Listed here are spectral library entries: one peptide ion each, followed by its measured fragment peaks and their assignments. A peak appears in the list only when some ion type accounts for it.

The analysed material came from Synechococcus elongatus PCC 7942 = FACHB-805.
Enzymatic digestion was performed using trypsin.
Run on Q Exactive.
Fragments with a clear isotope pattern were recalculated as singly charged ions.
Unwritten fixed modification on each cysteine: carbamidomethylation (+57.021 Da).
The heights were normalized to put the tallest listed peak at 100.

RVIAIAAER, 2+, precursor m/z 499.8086
112.087 19 (imm. R-NH3)
157.108 18 (y1-H2O)
158.092 15 (y1-NH3)
175.119 100 (y1)
228.182 6 (a2)
239.150 7 (b2-NH3)
287.136 9 (y2-NH3)
358.174 5 (y3-NH3)
440.297 6 (b4)
446.238 9 (y4)
553.379 15 (b5)
559.316 4 (y5)
607.392 4 (b6-NH3)
624.423 21 (b6)
630.367 10 (y6)
695.452 18 (b7)
743.441 23 (y7)
796.503 14 (a8)
824.502 26 (b8)
842.508 26 (y8)
998.612 32 (prec)
Assignment confidence: high, 99%

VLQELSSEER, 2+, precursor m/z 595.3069
158.093 9 (y1-NH3)
173.128 5 (internal LS-CO)
175.119 50 (y1)
185.165 100 (a2)
201.124 8 (internal LS)
213.159 38 (b2)
230.113 11 (internal QE-CO)
240.097 8 (internal QE-H2O)
242.150 21 (internal LQ)
258.107 33 (internal QE)
304.160 27 (y2)
341.217 9 (b3)
371.191 15 (internal LQE)
520.234 23 (y4)
607.267 89 (y5)
720.352 67 (y6)
831.388 8 (y7-H2O)
849.391 84 (y7)
959.445 6 (y8-H2O)
960.426 23 (y8-NH3)
977.456 66 (y8)
Assignment confidence: high, 99%

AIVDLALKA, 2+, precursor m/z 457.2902
157.133 100 (a2)
185.128 36 (b2)
187.109 2 (internal VD-CO)
201.126 1 (y2-NH3)
215.103 6 (internal VD)
218.150 23 (y2)
229.119 6 (internal DL)
242.186 11 (internal LK)
300.155 19 (internal DLA)
313.223 1 (y3-H2O)
328.186 13 (internal IVD)
331.232 7 (y3)
371.229 1 (a4)
399.224 18 (b4)
402.272 5 (y4)
413.237 8 (internal DLAL)
484.313 3 (a5)
512.309 6 (b5)
515.353 7 (y5)
630.382 9 (y6)
729.449 17 (y7)
Assignment confidence: high, 99%

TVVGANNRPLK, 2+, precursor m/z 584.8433
129.102 8 (y1-H2O)
130.086 3 (y1-NH3)
147.113 5 (y1)
157.097 4 (internal VG)
171.149 3 (internal VV-CO)
173.128 100 (a2)
183.113 1 (b2-H2O)
199.144 1 (internal VV)
201.123 56 (b2)
300.191 3 (b3)
357.249 5 (y3)
812.480 3 (y7)
852.466 4 (y8-NH3)
869.494 44 (y8)
968.562 38 (y9)
Assignment confidence: high, 99%